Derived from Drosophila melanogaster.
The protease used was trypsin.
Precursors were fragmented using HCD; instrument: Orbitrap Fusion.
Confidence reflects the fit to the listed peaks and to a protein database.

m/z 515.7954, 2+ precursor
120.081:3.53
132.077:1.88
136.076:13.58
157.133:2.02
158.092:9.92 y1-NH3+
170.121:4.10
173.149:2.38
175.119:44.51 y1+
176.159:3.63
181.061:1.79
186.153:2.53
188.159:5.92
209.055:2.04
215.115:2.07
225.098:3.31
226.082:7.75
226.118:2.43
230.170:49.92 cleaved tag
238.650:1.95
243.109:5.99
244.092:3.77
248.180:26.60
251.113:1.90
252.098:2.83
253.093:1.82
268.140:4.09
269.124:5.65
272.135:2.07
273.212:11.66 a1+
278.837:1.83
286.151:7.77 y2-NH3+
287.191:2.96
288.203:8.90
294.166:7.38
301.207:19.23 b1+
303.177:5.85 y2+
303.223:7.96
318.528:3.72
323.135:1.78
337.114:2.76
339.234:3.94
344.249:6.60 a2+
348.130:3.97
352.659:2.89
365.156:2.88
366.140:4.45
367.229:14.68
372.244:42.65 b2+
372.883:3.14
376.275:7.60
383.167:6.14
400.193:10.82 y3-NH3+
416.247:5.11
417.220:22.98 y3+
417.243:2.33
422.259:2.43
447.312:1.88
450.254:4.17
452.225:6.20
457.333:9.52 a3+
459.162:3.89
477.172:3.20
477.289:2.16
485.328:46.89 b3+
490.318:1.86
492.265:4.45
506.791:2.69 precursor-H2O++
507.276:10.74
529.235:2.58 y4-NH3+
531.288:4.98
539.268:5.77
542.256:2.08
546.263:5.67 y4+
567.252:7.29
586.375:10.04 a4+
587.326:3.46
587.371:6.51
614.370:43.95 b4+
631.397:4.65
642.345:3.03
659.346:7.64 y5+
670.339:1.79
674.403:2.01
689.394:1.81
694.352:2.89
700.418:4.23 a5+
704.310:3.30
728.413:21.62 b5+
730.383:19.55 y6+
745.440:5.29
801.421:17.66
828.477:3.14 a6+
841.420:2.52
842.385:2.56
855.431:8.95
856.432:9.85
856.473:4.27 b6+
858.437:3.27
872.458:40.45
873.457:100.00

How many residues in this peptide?
Length: 7 residues.

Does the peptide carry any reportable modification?
Yes. Reportable: a TMT 6/10/11-plex tag on the N-terminus.

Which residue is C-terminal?
Arginine, written R.

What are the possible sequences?
  (+229.16)-AAIENQR 99%

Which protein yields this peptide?
RE37361p (Sardh, Q8IGS5), residues 792 to 798 (other genes whose proteins hold it: 1).

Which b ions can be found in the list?
b1, b2, b3, b4, b5 and b6.